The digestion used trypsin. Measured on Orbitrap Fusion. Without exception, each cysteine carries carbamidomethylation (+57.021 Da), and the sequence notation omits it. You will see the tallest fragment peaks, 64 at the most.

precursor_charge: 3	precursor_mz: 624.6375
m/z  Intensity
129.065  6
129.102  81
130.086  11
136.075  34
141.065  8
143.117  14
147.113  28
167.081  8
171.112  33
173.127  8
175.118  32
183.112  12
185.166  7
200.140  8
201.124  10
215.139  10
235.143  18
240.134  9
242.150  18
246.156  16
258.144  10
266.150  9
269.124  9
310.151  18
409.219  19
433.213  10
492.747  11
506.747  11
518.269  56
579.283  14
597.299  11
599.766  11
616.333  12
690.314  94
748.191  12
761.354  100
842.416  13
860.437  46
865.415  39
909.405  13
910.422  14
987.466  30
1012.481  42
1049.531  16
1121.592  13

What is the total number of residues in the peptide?
Length: 21 residues.

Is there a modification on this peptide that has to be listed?
No, none to report.

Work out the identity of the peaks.
y_1 (175.118), y_2 (246.156), y_6 (518.269), y_8 (690.314), y_9 (761.354), b_3 (310.151), b_4 (409.219), b_6 (597.299), b_10 (865.415), b_10^2+ (433.213), b_11 (1012.481), b_11^2+ (506.747), y_10-H2O (842.416), b_6-H2O (579.283), int(AG) (129.065), int(VA-CO) (143.117), int(VA) (171.112), int(VT-CO) (173.127), int(VT-H2O) (183.112), int(VT) (201.124), int(PGGG) (269.124)

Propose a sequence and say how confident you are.
ATHVTSPGGGFVAGDSGAGAR, 0.99

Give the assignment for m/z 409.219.
That's b_4 at m/z 409.219, in other words the first 4 residues (ATHV), charge 1+.

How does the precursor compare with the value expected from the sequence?
The m/z calculates to 624.6380, so the error is -0.8 ppm.